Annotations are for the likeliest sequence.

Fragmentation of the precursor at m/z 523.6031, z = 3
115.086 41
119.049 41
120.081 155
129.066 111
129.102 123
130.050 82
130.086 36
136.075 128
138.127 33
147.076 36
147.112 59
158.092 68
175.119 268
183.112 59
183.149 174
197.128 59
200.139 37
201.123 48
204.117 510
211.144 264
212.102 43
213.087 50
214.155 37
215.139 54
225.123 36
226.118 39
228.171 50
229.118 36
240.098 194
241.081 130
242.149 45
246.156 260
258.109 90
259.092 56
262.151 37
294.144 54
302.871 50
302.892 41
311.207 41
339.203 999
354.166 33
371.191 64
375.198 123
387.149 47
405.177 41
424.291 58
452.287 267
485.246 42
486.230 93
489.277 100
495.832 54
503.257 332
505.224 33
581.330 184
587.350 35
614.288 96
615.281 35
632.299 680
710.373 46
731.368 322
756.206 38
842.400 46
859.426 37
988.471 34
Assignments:
- 175.119: y1
- 246.156: y2
- 375.198: y3
- 503.257: y4
- 632.299: y5
- 731.368: y6
- 859.426: y7
- 988.471: y8
- 211.144: b2
- 339.203: b3
- 452.287: b4
- 581.330: b5
- 710.373: b6
- 158.092: y1-NH3
- 485.246: y4-H2O
- 486.230: y4-NH3
- 614.288: y5-H2O
- 842.400: y7-NH3
- 183.149: a2
- 311.207: a3
- 424.291: a4
- 201.123: internal-VE-CO
- 214.155: internal-QL-CO
- 229.118: internal-VE
- 240.098: internal-EQ-H2O
- 241.081: internal-EE-H2O
- 242.149: internal-QL
- 258.109: internal-EQ
- 259.092: internal-EE
- 371.191: internal-QLE
- 387.149: internal-EEQ
Top hit: [+26.0157]-IAQLEEQVEQEAR, probability 90%
PTMs: an acetaldehyde adduct on the N-terminus
Calculated monoisotopic mass: 1567.7842 Da
Precursor error: +2.1 ppm
Protein: Myosin-11 (Myh11, O08638)
Protein positions: 1823-1835
Order taken from the database: I1-A2

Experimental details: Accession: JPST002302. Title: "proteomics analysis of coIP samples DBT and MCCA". Sample source (organism): Mus musculus. Conditions of this sample: treatment: IgG control pull-down. The sample was digested using trypsin. The mass spectrometer used was Q Exactive, with HCD as the fragmentation method.